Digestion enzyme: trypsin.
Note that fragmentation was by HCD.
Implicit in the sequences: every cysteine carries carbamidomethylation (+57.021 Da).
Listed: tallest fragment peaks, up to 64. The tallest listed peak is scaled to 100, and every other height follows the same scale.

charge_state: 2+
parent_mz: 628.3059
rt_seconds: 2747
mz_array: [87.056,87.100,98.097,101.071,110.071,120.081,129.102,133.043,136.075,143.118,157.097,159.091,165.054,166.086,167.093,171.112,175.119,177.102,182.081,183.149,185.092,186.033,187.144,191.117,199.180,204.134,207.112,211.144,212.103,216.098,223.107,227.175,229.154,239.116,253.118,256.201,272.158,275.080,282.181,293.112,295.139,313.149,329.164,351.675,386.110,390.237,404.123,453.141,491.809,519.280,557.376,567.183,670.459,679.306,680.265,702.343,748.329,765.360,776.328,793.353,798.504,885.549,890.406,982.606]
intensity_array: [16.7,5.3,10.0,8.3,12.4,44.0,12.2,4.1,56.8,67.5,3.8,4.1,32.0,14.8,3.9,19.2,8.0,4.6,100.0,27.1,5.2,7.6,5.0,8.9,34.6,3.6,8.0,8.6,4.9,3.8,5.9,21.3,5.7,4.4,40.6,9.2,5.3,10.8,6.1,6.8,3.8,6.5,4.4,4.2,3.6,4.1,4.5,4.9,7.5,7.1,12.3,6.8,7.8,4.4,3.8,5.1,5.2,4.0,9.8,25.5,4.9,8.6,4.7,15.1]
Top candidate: LLYECNPIAY (confidence 99%)
Calculated monoisotopic mass: 1254.5955 Da
Bonds covered: 8 of 9
Annotated peaks:
Imm-N 87.056
Imm-C(cam) 133.043
Imm-Y 136.075
y1 182.081
a2 199.180
b2 227.175
y2 253.118
int PIA 282.181
int ECN-18 386.110
b3 390.237
int ECN 404.123
int YEC 453.141
b4 519.280
int YECN 567.183
b5 679.306
a6 765.360
b6-17 776.328
b6 793.353
b7 890.406